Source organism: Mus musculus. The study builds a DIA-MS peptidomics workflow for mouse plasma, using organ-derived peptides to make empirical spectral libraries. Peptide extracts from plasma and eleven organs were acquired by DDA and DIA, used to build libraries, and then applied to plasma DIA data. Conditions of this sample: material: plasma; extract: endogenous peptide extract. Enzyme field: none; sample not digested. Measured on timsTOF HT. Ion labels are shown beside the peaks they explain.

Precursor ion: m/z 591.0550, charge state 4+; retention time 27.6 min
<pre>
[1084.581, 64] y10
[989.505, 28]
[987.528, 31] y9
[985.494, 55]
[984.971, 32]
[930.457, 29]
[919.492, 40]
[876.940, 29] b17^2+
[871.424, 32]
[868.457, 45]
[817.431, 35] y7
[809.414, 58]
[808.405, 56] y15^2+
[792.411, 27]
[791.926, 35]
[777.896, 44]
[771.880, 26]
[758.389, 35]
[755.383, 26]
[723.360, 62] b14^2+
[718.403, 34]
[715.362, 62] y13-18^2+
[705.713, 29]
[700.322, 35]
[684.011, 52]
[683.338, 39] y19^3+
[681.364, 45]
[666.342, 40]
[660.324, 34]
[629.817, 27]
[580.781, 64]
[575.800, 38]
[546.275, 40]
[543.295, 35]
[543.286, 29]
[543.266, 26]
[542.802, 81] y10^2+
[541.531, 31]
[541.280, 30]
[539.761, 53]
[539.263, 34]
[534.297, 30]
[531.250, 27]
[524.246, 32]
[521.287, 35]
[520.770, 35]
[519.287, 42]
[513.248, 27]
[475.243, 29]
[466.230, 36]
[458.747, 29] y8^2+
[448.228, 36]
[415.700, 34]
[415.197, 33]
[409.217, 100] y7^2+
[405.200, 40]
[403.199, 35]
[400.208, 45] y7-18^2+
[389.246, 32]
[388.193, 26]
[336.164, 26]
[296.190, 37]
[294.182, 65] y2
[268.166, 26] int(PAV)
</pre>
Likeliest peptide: VTLASHHPADFTPAVHASLDKF - highly likely
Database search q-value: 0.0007